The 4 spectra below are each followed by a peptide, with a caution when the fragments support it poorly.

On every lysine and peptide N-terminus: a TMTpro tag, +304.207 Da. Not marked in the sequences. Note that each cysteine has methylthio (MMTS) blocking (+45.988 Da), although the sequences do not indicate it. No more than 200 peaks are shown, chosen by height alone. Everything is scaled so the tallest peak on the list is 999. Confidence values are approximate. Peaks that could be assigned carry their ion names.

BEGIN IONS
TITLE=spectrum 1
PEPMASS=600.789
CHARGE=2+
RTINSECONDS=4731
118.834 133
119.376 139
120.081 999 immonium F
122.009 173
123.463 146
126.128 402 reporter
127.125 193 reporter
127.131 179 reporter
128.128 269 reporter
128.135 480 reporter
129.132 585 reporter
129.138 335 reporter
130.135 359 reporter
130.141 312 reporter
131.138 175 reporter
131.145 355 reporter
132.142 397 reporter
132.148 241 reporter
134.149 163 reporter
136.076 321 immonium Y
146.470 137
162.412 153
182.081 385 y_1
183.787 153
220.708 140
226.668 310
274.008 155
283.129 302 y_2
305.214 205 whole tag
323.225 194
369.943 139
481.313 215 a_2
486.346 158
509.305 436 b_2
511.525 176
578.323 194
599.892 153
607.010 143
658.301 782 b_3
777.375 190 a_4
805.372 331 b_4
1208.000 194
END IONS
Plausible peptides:
* GFCFITY (98%)
Elemental formula: C51[13C]7H82N8[15N]2O13S2
Backbone bonds with an ion: 5 of 6
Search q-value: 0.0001
Observed mass: 1199.563 Da

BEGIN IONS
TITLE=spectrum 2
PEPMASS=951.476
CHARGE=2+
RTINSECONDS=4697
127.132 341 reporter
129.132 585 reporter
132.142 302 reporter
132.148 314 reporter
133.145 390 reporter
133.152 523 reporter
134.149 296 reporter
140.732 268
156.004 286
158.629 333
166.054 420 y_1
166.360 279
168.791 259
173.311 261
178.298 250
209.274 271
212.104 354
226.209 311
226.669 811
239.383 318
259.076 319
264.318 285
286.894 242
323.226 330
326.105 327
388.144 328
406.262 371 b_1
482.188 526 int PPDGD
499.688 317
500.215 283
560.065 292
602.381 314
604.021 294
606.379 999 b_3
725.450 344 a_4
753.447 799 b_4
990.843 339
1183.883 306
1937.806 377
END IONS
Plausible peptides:
* TISFIPPDGDFELM[+15.9949] (55%)
Observed mass: 1900.937 Da

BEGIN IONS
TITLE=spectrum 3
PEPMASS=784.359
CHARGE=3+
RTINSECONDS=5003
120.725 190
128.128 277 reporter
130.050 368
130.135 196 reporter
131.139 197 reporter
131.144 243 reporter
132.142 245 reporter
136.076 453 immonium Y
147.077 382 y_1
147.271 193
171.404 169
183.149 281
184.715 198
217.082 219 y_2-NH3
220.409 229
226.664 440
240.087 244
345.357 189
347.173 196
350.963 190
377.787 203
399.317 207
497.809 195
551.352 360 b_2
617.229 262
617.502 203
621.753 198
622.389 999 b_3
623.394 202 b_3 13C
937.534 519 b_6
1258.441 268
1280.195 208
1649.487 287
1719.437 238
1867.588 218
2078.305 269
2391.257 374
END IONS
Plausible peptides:
* FVAISDLYEPIDDGCESQ (60%)
Observed mass: 2350.055 Da

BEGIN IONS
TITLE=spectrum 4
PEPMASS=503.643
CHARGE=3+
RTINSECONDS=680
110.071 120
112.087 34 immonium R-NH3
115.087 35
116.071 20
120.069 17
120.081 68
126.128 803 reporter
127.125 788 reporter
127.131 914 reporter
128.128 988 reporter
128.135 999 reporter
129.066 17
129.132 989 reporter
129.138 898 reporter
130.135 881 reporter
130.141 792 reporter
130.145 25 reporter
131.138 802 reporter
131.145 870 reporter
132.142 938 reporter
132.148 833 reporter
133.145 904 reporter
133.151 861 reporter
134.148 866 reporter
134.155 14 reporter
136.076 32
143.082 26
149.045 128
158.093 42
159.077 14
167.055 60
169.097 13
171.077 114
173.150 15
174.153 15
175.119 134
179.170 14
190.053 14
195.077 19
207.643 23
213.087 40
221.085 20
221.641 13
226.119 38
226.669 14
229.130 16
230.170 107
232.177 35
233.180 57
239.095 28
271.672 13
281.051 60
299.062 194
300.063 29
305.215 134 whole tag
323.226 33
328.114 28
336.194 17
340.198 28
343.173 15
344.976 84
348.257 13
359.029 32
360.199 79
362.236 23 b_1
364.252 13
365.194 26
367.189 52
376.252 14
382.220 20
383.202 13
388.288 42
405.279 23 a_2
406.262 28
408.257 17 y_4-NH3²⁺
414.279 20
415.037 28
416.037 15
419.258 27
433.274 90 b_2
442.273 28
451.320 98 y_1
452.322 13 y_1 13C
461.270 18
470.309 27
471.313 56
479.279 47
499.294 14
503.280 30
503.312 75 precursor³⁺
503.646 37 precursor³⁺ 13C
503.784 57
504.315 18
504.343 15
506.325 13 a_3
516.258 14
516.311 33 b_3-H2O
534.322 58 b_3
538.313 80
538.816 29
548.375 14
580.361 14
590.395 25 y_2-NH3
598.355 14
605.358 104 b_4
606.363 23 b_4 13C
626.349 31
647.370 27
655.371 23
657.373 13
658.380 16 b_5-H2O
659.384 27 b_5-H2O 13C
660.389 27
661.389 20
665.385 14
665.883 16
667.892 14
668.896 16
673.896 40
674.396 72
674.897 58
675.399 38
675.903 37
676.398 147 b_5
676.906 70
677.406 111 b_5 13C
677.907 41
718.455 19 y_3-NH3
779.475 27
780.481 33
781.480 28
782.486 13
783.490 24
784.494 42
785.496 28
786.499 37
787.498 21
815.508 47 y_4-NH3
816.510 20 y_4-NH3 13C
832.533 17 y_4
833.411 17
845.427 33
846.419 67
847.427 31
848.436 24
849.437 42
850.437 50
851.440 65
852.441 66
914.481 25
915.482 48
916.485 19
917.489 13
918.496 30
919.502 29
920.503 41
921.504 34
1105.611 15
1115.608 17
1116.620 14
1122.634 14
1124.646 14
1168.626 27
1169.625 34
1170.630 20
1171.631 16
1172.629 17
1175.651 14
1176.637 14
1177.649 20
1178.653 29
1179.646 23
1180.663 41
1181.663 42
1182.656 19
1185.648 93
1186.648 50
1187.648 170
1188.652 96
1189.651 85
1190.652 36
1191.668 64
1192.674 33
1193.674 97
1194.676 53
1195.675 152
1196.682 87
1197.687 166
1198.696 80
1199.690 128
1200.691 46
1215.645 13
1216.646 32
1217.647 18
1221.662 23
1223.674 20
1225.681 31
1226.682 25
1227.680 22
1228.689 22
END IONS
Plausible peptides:
* GATAAPQRK picked at isotope +1 (85%)
Elemental formula: C53[13C]14H116N16[15N]4O18
Backbone bonds with an ion: 6 of 8
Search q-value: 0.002
Observed mass: 1507.907 Da (M+1 peak)

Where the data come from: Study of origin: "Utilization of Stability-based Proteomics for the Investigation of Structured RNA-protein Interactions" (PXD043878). The analysed material came from Homo sapiens. Experimental condition: strain: LNCaP; material: nuclear lysate. enzyme=trypsin. Tandem mass spectra were obtained on Orbitrap Exploris 480 by means of HCD fragmentation.